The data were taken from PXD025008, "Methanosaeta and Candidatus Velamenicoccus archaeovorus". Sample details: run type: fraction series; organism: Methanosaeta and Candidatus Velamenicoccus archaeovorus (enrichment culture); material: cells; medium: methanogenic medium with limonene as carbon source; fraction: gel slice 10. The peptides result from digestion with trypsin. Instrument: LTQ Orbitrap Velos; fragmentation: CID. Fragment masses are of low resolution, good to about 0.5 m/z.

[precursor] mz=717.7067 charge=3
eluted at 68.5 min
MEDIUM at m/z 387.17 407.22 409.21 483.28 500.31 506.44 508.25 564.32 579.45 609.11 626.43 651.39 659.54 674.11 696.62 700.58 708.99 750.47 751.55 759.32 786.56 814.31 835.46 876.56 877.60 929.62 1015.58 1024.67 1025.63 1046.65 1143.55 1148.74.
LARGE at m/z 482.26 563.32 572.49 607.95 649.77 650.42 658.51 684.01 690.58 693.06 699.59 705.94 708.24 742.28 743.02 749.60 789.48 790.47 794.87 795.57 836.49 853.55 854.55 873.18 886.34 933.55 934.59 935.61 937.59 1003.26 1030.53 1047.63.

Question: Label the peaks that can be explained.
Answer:
| m/z | ion |
|---|---|
| 407.22 | y3 |
| 506.44 | y4 |
| 563.32 | y5 |
| 650.42 | y6 |
| 749.60 | y7 |
| 836.49 | y8 |
| 937.59 | y9 |
| 886.34 | b8 |
| 1030.53 | b10 |
| 1143.55 | b11 |
| 572.49 | b11(2+) |
| 607.95 | b12(2+) |
| 658.51 | b13(2+) |
| 751.55 | b15(2+) |
| 794.87 | b16(2+) |
| 873.18 | b18(2+) |
| 929.62 | b19(2+) |
| 1003.26 | b20(2+) |
| 693.06 | b14-H2O(2+) |
| 564.32 | y5 M+1 |
| 651.39 | y6 M+1 |
| 750.47 | y7 M+1 |

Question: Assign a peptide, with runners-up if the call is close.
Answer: IPETM(ox)NAISGLATSVSGVLM(ox)K
Certainty: 0.99

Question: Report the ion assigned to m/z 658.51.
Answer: m/z 658.51 is labelled b13(2+), which refers to the first 13 residues (IPETMNAISGLAT), charge 2+.